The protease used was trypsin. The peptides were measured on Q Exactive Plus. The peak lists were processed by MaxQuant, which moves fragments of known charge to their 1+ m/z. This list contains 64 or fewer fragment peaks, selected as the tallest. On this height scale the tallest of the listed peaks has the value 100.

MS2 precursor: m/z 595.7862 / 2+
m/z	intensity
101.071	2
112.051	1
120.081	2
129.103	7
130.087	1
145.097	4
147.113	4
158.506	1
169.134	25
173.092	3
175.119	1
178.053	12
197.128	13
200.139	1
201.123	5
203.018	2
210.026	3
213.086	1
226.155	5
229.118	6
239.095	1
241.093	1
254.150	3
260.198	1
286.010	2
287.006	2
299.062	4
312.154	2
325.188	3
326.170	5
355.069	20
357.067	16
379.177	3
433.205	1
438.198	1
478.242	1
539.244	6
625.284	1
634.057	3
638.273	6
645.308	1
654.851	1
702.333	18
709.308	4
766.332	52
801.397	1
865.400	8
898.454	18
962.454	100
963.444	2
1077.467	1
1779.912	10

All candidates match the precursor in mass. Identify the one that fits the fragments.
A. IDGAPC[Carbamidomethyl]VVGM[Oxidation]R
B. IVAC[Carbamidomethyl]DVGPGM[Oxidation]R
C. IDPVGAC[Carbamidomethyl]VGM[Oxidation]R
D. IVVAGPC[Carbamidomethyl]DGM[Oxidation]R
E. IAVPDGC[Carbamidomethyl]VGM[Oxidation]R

IDPVGAC[Carbamidomethyl]VGM[Oxidation]R, candidate C.

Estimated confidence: 0.99
Annotation: 962.454 is y9 | 766.332 is y7 | 169.134 is int PV-CO | 898.454 is y9-CH4SO | 702.333 is y7-CH4SO | 197.128 is int PV | 865.400 is y8 | 539.244 is y10^2+ | 638.273 is y5 | 229.118 is b2 | 201.123 is a2 | 326.170 is b3 | 709.308 is y6 | 325.188 is int PVGA | 254.150 is int PVG | 379.177 is y3 | 312.154 is int DPV | 478.242 is y4 | 801.397 is y8-CH4SO | 645.308 is y6-CH4SO | 175.119 is y1 | 433.205 is y8^2+ | 213.086 is int DP